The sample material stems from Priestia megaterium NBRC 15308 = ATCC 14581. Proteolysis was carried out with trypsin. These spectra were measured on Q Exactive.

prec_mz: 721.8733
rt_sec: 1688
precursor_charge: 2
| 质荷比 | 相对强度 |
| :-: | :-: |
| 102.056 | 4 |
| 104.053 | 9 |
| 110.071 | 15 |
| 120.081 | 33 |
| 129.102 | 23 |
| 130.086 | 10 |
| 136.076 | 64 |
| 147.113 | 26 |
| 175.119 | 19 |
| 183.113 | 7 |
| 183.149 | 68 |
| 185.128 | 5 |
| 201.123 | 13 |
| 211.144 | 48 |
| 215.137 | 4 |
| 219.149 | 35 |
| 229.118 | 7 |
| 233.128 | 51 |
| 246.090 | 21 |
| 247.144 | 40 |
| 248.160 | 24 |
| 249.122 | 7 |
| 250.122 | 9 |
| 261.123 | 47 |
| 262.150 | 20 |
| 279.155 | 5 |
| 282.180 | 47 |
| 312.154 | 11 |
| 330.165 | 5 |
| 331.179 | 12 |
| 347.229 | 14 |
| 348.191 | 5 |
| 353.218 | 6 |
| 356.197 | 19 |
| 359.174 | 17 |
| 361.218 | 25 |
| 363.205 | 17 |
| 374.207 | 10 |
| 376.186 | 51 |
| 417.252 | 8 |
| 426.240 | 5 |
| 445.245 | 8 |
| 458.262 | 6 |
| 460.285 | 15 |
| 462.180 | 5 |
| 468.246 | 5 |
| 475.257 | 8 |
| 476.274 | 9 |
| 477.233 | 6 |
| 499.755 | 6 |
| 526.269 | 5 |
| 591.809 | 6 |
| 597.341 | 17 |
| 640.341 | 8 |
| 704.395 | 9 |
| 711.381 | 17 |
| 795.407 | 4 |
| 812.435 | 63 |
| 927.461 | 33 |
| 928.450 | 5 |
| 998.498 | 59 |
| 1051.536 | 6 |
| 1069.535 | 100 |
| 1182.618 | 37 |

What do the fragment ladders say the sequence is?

The precursor appears at m/z 721.8733 with charge 2+; its neutral mass is 1441.732 Da.

The y ladder begins at 19.018 (water plus a proton) and is read from the C-terminus:
y1 175.119: +156.101 = R
y2 262.150: +87.031 = S
y3 361.218: +99.068 = V
y4 460.285: +99.067 = V
y5 597.341: +137.056 = H
y6 711.381: +114.040 = N
y7 812.435: +101.054 = T
y8 927.461: +115.026 = D
y9 998.498: +71.037 = A
y10 1069.535: +71.037 = A
y11 1182.618: +113.083 = L/I
Step from the final y ion to the whole peptide (MH+): 260.12 = a mass that would fit L/I + M(+15.99), or P + Y

b series, read from the N-terminus, starting from a proton (1.007):
b2 261.123: +260.116 = a mass that would fit L/I + M(+15.99), or P + Y
b3 374.207: +113.084 = L/I
b4 445.245: +71.038 = A

So far the sequence reads [260.116]LAADTNHVVSR, with masses in place of the unread parts. L = Leu or Ile.

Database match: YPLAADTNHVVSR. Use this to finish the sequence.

260.116: YP, 260.116 by calculation
The peptide's calculated mass is 1441.731 Da.

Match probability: 0.99
What each peak is: 1069.535 is y_10, 183.149 is internal PL-CO, 136.076 is imm Y, 812.435 is y_7, 998.498 is y_9, 233.128 is a_2, 211.144 is internal PL, 282.180 is internal PLA, 261.123 is b_2, 1182.618 is y_11, 927.461 is y_8, 361.218 is y_3, 262.150 is y_2, 356.197 is y_6^2+, 175.119 is y_1, 597.341 is y_5, 711.381 is y_6, 460.285 is y_4, 110.071 is imm H, 374.207 is b_3, 640.341 is y_12^2+, 445.245 is b_4, 1051.536 is y_10-H2O, 353.218 is internal PLAA, 499.755 is y_9^2+, 591.809 is y_11^2+, 185.128 is internal LA, 526.269 is y_10-H2O^2+, 468.246 is internal PLAAD, 795.407 is y_7-NH3